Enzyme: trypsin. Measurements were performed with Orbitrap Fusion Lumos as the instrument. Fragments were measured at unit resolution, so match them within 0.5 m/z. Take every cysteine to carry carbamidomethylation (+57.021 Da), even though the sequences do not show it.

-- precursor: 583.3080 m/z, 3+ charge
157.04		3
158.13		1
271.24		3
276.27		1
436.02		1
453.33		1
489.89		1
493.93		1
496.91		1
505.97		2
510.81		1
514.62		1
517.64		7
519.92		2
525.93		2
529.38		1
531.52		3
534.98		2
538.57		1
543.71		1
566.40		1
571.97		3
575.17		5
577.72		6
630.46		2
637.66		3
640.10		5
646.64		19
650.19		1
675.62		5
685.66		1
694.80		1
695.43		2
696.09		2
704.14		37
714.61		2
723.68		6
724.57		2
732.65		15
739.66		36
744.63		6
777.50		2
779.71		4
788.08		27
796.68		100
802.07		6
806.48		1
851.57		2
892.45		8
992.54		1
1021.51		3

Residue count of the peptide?
Peptide length = 15 residues.

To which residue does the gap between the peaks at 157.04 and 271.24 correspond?
The two peaks differ by 114.20; this matches asparagine (N), residue mass 114.04.

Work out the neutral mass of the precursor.
Evaluating 3 × (m/z − 1.00728) gives 1746.902 Da.

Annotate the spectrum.
646.64 y10++, 704.14 y11++, 739.66 y12++, 796.68 y13++, 531.52 y13+++, 157.04 b2, 271.24 b3, 723.68 b13++

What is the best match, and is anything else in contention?
GVNADEEYRGQLLRK
Probability: 99%

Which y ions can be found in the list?
y10, y11, y12 and y13.

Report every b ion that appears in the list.
b2, b3 and b13.

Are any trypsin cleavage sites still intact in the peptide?
2, C-terminal to R9 and R14.